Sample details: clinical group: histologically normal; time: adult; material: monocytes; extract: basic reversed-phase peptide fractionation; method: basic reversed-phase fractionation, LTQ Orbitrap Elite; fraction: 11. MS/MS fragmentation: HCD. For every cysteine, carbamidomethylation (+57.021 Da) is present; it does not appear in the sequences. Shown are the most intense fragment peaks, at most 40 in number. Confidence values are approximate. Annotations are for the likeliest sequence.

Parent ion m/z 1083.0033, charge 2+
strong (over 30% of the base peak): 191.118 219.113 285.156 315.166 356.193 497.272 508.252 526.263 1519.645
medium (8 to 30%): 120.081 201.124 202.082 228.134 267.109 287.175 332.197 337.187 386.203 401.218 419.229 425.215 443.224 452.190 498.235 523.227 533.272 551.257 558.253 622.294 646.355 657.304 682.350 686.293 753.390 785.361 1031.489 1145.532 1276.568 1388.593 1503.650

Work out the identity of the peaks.
| m/z | ion |
|---|---|
| 497.272 | y4 |
| 682.350 | y6 |
| 753.390 | y7 |
| 1031.489 | y9 |
| 1145.532 | y10 |
| 1276.568 | y11 |
| 1519.645 | y13 |
| 219.113 | b2 |
| 332.197 | b3 |
| 419.229 | b4 |
| 533.272 | b5 |
| 646.355 | b6 |
| 401.218 | b4-H2O |
| 191.118 | a2 |
| 201.124 | internal-IS |
| 202.082 | internal-SN |
| 228.134 | internal-NL |
| 267.109 | internal-HE |
| 315.166 | internal-ISN |
| 452.190 | internal-GQHE |
| 120.081 | immonium F |

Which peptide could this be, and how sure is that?
AFISNLNEMNDYAGQHEVI
Reliability: high, 99%

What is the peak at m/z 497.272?
The peak at m/z 497.272 is y4: the last 4 residues (HEVI), charge 1+.

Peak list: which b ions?
b2, b3, b4, b5 and b6.

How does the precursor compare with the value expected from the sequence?
The theoretical m/z is 1083.0020, which gives an error of +1.2 ppm.

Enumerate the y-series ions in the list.
y4, y6, y7, y9, y10, y11 and y13.